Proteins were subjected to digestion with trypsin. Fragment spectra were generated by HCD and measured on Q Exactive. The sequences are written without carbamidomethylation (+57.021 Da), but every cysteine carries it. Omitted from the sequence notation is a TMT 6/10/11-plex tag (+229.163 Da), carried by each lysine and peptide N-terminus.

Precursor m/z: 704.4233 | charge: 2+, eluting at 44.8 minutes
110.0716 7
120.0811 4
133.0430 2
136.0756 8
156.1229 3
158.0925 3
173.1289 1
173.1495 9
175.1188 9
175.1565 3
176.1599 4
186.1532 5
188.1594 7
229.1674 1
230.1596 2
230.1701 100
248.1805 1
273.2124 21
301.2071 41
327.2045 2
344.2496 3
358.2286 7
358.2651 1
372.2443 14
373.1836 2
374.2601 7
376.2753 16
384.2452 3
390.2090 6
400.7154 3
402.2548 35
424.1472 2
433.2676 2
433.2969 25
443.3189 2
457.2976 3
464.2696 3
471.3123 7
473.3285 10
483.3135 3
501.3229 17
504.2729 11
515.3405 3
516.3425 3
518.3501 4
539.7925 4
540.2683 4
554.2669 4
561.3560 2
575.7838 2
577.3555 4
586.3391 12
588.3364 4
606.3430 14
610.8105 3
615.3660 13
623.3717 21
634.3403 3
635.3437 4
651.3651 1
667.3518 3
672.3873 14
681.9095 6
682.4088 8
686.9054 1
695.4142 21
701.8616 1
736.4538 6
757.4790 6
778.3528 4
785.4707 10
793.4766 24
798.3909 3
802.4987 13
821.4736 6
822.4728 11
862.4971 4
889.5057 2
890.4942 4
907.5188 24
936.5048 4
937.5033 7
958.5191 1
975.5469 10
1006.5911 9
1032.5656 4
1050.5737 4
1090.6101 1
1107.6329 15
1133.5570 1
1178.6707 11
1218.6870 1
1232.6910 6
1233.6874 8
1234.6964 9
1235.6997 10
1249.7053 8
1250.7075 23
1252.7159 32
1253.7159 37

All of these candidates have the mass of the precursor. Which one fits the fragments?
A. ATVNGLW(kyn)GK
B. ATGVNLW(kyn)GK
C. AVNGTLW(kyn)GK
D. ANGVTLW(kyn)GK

Answer: A

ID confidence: strong
Peak identities: 376.2753 y1; 433.2969 y2; 623.3717 y3; 736.4538 y4; 793.4766 y5; 907.5188 y6; 1006.5911 y7; 1107.6329 y8; 301.2071 b1; 402.2548 b2; 501.3229 b3; 615.3660 b4; 672.3873 b5; 785.4707 b6; 975.5469 b7; 1032.5656 b8; 358.2651 y1-H2O; 606.3430 y3-NH3; 890.4942 y6-NH3; 1090.6101 y8-NH3; 384.2452 b2-H2O; 483.3135 b3-H2O; 958.5191 b7-NH3; 273.2124 a1; 374.2601 a2; 473.3285 a3; 757.4790 a6; 695.4142 precursor-H2O^2; 230.1701 intact tag